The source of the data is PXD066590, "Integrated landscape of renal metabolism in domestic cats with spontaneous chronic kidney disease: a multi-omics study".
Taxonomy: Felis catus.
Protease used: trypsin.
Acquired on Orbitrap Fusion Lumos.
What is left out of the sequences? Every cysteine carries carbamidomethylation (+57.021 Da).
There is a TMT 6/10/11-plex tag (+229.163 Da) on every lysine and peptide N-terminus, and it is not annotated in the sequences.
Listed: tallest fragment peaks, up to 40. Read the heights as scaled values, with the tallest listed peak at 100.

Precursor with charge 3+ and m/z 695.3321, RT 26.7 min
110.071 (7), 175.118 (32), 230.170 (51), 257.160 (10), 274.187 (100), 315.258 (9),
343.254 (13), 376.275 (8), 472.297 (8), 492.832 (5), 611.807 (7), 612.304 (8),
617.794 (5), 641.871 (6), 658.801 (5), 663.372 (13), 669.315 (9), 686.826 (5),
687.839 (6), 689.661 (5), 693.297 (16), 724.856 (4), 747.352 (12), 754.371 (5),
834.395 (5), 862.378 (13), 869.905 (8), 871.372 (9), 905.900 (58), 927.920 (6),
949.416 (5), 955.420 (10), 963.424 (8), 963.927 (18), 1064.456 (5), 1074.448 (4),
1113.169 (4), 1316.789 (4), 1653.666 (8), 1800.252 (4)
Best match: IECDDKGDGSCDVR (0.99)
Modifications: only the fixed ones; Formula: C77[13C]8H140N22[15N]2O32S2; Theoretical neutral mass: 2082.9716 Da; Mass error: +1.4 ppm; Explained intensity: 71%; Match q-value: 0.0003; Measured neutral mass: 2082.974 Da; Order taken from the database: C3-D4, K6-D8, S10-D12
Explained peaks: 175.118 [y1], 274.187 [y2], 693.297 [y6], 611.807 [y9^2], 669.315 [y10^2], 871.372 [y13^2], 343.254 [b1], 472.297 [b2], 747.352 [b4], 862.378 [b5], 724.856 [b9^2], 905.900 [b12^2], 257.160 [y2-NH3], 687.839 [b8-NH3^2], 315.258 [a1], 689.661 [prec-NH3^3], 230.170 [whole tag], 612.304 [y9^2+i]